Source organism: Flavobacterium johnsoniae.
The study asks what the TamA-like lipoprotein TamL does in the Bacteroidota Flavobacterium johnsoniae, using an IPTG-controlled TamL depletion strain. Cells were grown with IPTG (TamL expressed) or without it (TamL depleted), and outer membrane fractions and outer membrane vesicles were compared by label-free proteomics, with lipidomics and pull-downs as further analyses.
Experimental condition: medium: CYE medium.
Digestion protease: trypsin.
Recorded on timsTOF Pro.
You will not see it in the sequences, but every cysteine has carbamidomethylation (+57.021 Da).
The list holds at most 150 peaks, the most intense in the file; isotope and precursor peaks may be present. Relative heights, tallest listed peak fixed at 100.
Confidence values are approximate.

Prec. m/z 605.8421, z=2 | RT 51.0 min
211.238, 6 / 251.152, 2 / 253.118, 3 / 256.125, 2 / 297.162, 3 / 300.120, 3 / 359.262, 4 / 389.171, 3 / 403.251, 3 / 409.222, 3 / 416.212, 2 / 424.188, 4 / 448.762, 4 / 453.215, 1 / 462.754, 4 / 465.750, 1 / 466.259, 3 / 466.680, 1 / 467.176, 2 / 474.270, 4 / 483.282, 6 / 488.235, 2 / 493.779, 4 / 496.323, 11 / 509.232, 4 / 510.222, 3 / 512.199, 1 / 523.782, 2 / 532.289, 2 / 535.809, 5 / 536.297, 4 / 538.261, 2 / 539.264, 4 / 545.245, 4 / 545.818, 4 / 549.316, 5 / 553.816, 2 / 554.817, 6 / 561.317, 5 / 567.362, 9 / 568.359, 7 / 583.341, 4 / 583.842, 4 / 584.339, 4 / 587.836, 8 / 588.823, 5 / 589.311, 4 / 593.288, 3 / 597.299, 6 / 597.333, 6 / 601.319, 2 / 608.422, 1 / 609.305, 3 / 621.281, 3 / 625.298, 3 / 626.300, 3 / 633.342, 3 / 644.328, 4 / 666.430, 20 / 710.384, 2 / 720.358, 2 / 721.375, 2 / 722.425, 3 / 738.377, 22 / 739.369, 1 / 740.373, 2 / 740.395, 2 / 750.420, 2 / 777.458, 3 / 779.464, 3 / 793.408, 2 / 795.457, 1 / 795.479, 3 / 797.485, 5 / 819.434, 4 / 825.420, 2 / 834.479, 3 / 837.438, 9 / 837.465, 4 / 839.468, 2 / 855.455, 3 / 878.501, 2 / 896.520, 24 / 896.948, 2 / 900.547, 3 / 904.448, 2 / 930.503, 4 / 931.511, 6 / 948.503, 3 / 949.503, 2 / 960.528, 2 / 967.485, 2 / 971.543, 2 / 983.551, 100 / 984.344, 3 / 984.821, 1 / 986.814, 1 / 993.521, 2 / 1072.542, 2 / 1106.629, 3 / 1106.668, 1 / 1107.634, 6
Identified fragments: y9 = 983.551, y8 = 896.520, y6 = 666.430, y4 = 496.323, y5 = 567.362, y9-H2O(2+) = 483.282, p-NH3(2+) = 597.333, y3 = 359.262, y8(2+) = 448.762, b6 = 644.328, y7-H2O = 777.458, y7 = 795.479, int HL = 251.152, y8-H2O = 878.501, b10-H2O(2+) = 523.782, b4 = 416.212
Peptide call: NISTEVAHLVK (prob. 99%)
Modified residues: none; Molecular formula: C53H91N15O17; Calculated monoisotopic mass: 1209.6717 Da; Precursor error: -1.7 ppm; Matched intensity: 41%; Bonds covered: 7 of 10; Measured neutral mass: 1209.670 Da; Order not fixed by the main ion series: N1-I2, L9-K11